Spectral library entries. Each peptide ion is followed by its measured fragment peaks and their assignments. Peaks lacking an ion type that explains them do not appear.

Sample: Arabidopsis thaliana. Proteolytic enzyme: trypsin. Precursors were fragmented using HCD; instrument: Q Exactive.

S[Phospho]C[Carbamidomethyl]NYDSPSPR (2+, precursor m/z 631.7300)
136.076 / 194 immonium Y
230.061 / 115 b2-H3PO4
272.172 / 102 y2
344.102 / 342 b3-H3PO4
456.257 / 418 y4
507.167 / 106 b4-H3PO4
543.289 / 611 y5
582.741 / 999 p-H3PO4^2
622.193 / 102 b5-H3PO4
658.316 / 508 y6
821.381 / 712 y7
918.395 / 114 y8-NH3
935.423 / 253 y8
Confidence: secure, 99%

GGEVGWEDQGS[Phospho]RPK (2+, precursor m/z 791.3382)
159.092 / 18 immonium W
187.071 / 18 internal-GE
229.118 / 16 internal-EV
244.093 / 207 b3
244.108 / 28 internal-GW
244.166 / 51 y2
301.114 / 20 internal-DQG
315.166 / 49 a4
343.159 / 39 b4
372.187 / 14 a5
400.182 / 27 b5
400.266 / 28 y3
526.309 / 43 y5-H3PO4
542.762 / 37 y9-H3PO4^2
558.266 / 38 a6
568.249 / 14 b6-H2O
571.273 / 62 y10-H3PO4^2
586.263 / 46 b6
620.261 / 41 y10^2
620.811 / 92 y11-H3PO4^2
624.287 / 15 y5
654.368 / 75 y6-H3PO4
669.795 / 45 y11^2
685.328 / 17 y12-H3PO4^2
685.831 / 17 y12-H3PO4^2 isotope
715.305 / 24 b7
735.316 / 24 y6-NH3
742.351 / 999 p-H3PO4^2
752.349 / 32 y6
769.399 / 64 y7-H3PO4
782.338 / 29 p-H2O^2
782.832 / 37 p-NH3^2
830.331 / 35 b8
867.373 / 33 y7
898.439 / 105 y8-H3PO4
978.405 / 16 y8-H2O
996.413 / 39 y8
1084.516 / 64 y9-H3PO4
1141.538 / 183 y10-H3PO4
1182.490 / 26 y9
1239.511 / 63 y10
1240.514 / 64 y10 isotope
1338.516 / 24 b12
Confidence: secure, 99%

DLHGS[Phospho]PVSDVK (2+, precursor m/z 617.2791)
129.102 / 296 y1-H2O
130.086 / 180 y1-NH3
147.113 / 530 y1
195.088 / 55 internal-HG
201.123 / 155 a2
228.171 / 71 y2-H2O
246.181 / 905 y2
251.150 / 47 internal-LH
348.166 / 117 b3-H2O
361.208 / 60 y3
362.085 / 33 internal-HGS[Phospho]
366.177 / 485 b3
399.188 / 28 internal-PVSD
423.198 / 94 b4
448.240 / 211 y4
454.235 / 217 y9-H3PO4^2
492.220 / 309 b5-H3PO4
494.690 / 39 b9^2
503.224 / 999 y9^2
510.778 / 36 y10-H3PO4^2
559.765 / 258 y10^2
568.291 / 739 p-H3PO4^2
590.197 / 119 b5
608.274 / 237 p-H2O^2
644.361 / 422 y6
688.340 / 49 b7-H3PO4
713.388 / 64 y7-H3PO4
770.404 / 368 y8-H3PO4
775.373 / 37 b8-H3PO4
786.319 / 134 b7
811.360 / 33 y7
855.340 / 60 b8-H2O
868.383 / 312 y8
873.354 / 42 b8
890.399 / 208 b9-H3PO4
907.470 / 33 y9-H3PO4
970.365 / 55 b9-H2O
988.377 / 499 b9
1005.439 / 64 y9
1087.441 / 113 b10
Confidence: secure, 99%

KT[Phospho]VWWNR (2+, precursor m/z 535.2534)
159.092 / 29 immonium W
175.119 / 83 y1
212.140 / 116 b2-H3PO4
272.136 / 16 y2-NH3
289.162 / 33 y2
310.117 / 62 b2
311.208 / 59 b3-H3PO4
475.241 / 112 y3
486.264 / 999 p-H3PO4^2
497.287 / 26 b4-H3PO4
526.739 / 135 p-NH3^2
661.321 / 254 y4
760.389 / 424 y5
843.426 / 879 y6-H3PO4
941.402 / 28 y6
Confidence: secure, 99%

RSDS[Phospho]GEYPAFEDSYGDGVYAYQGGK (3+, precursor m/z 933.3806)
203.067 / 53 internal-SD
204.134 / 47 y2
261.156 / 348 y3
277.119 / 67 internal-FE
316.165 / 44 internal-PAF
359.168 / 41 b3
371.204 / 55 y4-H2O
372.188 / 82 y4-NH3
389.214 / 243 y4
392.146 / 79 internal-FED
428.189 / 68 b4-H3PO4
445.209 / 60 internal-PAFE
486.679 / 62 b8^2
522.195 / 49 b9^2
552.278 / 351 y5
560.235 / 161 internal-PAFED
595.732 / 44 b10^2
611.261 / 47 b11-H3PO4^2
614.253 / 63 b6-H3PO4
623.314 / 350 y6
647.265 / 65 internal-PAFEDS
712.230 / 283 b6
752.275 / 118 b13-H2O^2
761.281 / 110 b13^2
777.317 / 314 b7-H3PO4
786.378 / 855 y7
833.808 / 52 b14-H2O^2
834.312 / 73 b14-H2O^2 isotope
847.297 / 145 a7
875.294 / 999 b7
885.448 / 104 y8
942.469 / 272 y9
945.409 / 72 b9-H3PO4
962.425 / 117 y18^2
1006.885 / 45 b18^2
1043.383 / 475 b9
1057.500 / 195 y10
1092.478 / 68 b10-H3PO4
1114.516 / 723 y11
1190.453 / 234 b10
1221.525 / 57 b11-H3PO4
1277.571 / 125 y12
1319.499 / 125 b11
1364.615 / 87 y13
1434.526 / 78 b12
1479.643 / 85 y14
1503.548 / 116 b13-H2O
1521.564 / 67 b13
1608.682 / 41 y15
Confidence: probable, 90%
Close rivals: RS[Phospho]DSGEYPAFEDSYGDGVYAYQGGK - outside chance, 10%

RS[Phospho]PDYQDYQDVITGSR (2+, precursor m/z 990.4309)
175.119 / 28 y1
226.130 / 14 b2-H3PO4
244.141 / 10 y2-H2O
319.172 / 10 y3
324.107 / 143 b2
420.220 / 20 y4
438.211 / 29 b4-H3PO4
533.304 / 13 y5
536.187 / 70 b4
632.372 / 66 y6
699.251 / 11 b5
747.403 / 11 y7
827.315 / 15 b6
844.358 / 24 b7-H3PO4
875.458 / 10 y8
941.440 / 999 p-H3PO4^2
942.336 / 53 b7
981.424 / 72 p-H2O^2
1038.522 / 77 y9
1153.547 / 18 y10
1250.517 / 20 b10-H3PO4
1281.611 / 16 y11
1348.480 / 26 b10
1444.673 / 90 y12
1656.750 / 103 y14
Confidence: secure, 99%